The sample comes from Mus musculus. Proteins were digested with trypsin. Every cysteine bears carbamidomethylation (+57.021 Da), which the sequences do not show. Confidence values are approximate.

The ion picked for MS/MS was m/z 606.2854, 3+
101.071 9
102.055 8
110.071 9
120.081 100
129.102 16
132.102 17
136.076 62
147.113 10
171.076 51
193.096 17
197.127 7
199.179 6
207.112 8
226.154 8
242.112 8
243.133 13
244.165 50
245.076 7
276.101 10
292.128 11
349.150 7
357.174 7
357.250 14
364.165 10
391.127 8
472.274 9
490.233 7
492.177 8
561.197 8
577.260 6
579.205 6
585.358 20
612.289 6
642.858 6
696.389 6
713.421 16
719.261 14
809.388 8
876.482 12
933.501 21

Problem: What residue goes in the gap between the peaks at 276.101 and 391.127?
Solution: For a gap of 115.026, the match is aspartate (D), with residue mass 115.027.

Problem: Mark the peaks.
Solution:
ion	m/z
y1	147.113
y2	244.165
y3	357.250
y4	472.274
y5	585.358
y6	713.421
y7	876.482
y8	933.501
b2	276.101
b3	391.127
b4	492.177
b5	579.205
y1-H2O	129.102
y2-H2O	226.154
y6-NH3	696.389
b5-H2O	561.197
b7-H2O	719.261
internal YQ	292.128
internal GYQ	349.150
internal QLD	357.174
immonium Q	101.071
immonium F	120.081
immonium Y	136.076

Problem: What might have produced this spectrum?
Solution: M(ox)QDTSASFGYQLDLPK - 0.99